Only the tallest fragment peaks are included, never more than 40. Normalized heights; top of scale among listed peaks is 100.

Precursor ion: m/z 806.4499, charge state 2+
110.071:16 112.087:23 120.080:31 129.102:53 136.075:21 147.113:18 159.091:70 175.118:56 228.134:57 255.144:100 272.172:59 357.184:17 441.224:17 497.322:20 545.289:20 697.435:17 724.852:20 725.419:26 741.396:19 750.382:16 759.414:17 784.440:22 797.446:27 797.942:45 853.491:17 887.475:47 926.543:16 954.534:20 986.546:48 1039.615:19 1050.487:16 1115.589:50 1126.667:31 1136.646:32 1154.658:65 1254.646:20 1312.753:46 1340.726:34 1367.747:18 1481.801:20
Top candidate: INLREVQTLSWPR
Posterior probability: 0.99
Next best: n/a
PTMs: none; Chemical formula: C72H118N22O20; Monoisotopic mass: 1610.8893 Da
Annotated peaks:
m/z 112.087: immonium R-NH3
m/z 159.091: immonium W
m/z 175.118: y1
m/z 228.134: b2
m/z 255.144: y2-NH3
m/z 272.172: y2
m/z 441.224: y3-NH3
m/z 497.322: b4
m/z 545.289: y4
m/z 697.435: a6
m/z 725.419: b6
m/z 741.396: y6-H2O
m/z 759.414: y6
m/z 797.446: p-H2O 2+
m/z 797.942: p-NH3 2+
m/z 853.491: b7
m/z 887.475: y7
m/z 926.543: a8
m/z 954.534: b8
m/z 986.546: y8
m/z 1115.589: y9
m/z 1136.646: b10-H2O
m/z 1154.658: b10
m/z 1254.646: y10-NH3
m/z 1340.726: b11
m/z 1367.747: y11-NH3
m/z 1481.801: y12-NH3

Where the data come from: Sample details: run type: standard. Fragmentation was carried out by HCD. Source: synthetic peptides.